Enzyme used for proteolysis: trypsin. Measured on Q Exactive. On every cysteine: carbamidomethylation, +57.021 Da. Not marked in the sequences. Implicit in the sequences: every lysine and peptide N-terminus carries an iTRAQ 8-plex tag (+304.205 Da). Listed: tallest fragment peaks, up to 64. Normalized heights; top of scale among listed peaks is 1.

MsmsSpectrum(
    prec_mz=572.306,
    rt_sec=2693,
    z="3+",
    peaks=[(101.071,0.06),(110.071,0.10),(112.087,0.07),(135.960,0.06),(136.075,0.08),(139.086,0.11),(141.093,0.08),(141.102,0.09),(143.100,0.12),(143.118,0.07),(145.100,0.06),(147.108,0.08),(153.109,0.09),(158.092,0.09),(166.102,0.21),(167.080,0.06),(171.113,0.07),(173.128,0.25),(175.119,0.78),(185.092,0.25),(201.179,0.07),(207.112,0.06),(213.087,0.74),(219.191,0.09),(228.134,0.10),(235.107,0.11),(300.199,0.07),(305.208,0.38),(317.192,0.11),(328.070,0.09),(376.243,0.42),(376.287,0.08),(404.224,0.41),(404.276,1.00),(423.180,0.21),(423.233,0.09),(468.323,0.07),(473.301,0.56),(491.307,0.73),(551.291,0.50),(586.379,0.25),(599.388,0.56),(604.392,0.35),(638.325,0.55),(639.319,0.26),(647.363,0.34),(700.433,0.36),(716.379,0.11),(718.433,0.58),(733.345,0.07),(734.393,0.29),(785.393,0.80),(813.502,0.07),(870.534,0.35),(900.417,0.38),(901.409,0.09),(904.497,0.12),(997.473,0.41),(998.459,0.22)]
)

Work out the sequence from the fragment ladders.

For the precursor at m/z 572.306 in charge state 3+, the neutral mass is 1713.896 Da.

y-ion series, C-terminus onward, starting at 19.018 (water plus a proton):
y1 175.119: +156.101 = R
y3 317.192: +142.073 = possibly A + A
y4 404.224: +87.032 = S
y5 551.291: +147.067 = F
y6 638.325: +87.034 = S
y7 785.393: +147.068 = F
y8 900.417: +115.024 = D
y9 997.473: +97.056 = P
From the last y ion up to MH+: 717.43 = a stretch that the mass alone does not identify

From a start of one proton (1.007), the b ions read from the N-terminal end:
b1 404.276: +403.269 = V with the terminal +304.21
b2 491.307: +87.031 = S
b3 604.392: +113.085 = L/I
b4 718.433: +114.041 = N

Partial sequence: VSLNPDFSFS(142.073 Da)R. Each L may be isoleucine.

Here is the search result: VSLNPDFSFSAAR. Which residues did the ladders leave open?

AA weighs 142.074, for the gap of 142.073.
Whole peptide: calculated 1713.899 Da, measured 1713.896.

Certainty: 0.99
Ion assignments:
112.09,R-NH3 immonium
158.09,y1-NH3
175.12,y1
185.09,internal-PD-CO
207.11,internal-FS-CO
213.09,internal-PD
228.13,internal-LN
235.11,internal-FS
317.19,y3
376.29,a1
404.22,y4
404.28,b1
473.30,b2-H2O
491.31,b2
551.29,y5
586.38,b3-H2O
604.39,b3
638.33,y6
700.43,b4-H2O
718.43,b4
785.39,y7
900.42,y8
997.47,y9